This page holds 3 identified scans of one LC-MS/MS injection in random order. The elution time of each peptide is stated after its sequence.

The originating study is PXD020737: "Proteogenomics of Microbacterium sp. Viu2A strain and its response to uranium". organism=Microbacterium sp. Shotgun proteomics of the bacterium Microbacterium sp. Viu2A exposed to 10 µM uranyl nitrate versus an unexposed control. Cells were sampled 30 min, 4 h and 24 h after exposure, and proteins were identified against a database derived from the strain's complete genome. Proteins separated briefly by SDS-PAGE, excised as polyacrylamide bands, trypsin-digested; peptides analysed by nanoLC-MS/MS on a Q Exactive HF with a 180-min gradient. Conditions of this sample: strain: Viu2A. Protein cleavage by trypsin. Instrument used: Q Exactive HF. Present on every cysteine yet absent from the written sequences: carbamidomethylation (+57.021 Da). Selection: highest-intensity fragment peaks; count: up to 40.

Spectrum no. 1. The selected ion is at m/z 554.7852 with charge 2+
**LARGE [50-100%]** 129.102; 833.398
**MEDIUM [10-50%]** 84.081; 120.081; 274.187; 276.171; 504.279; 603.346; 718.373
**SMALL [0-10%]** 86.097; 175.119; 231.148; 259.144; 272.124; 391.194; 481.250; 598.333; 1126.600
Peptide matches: {"FKDDVTEVR": "almost certain, 99%"}
Peak identities: 84.081 is imm(K-NH3), 120.081 is imm(F), 175.119 is y1, 259.144 is b2-NH3, 274.187 is y2, 276.171 is b2, 391.194 is b3, 481.250 is y8 2+, 504.279 is y4, 603.346 is y5, 718.373 is y6, 833.398 is y7
RT: 28.7 min

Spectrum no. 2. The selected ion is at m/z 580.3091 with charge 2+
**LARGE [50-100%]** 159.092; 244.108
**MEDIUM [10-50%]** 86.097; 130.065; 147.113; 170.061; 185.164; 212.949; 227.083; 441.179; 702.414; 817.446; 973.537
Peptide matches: {"WGVDTANAVVK": "almost certain, 99%"}
Peak identities: 147.113 is y1, 159.092 is imm(W), 244.108 is b2, 702.414 is y7, 817.446 is y8, 973.537 is y10
RT: 61.6 min

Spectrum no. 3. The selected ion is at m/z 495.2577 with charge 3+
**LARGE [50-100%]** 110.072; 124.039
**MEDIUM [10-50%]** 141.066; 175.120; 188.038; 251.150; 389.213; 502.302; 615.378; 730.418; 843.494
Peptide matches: {"GM[Oxidation]GELHLDILVDR": "almost certain, 99%"}
Peak identities: 110.072 is imm(H), 141.066 is b2-CH4SO, 175.120 is y1, 251.150 is int. LH, 389.213 is y3, 502.302 is y4, 615.378 is y5, 730.418 is y6, 843.494 is y7
RT: 83.8 min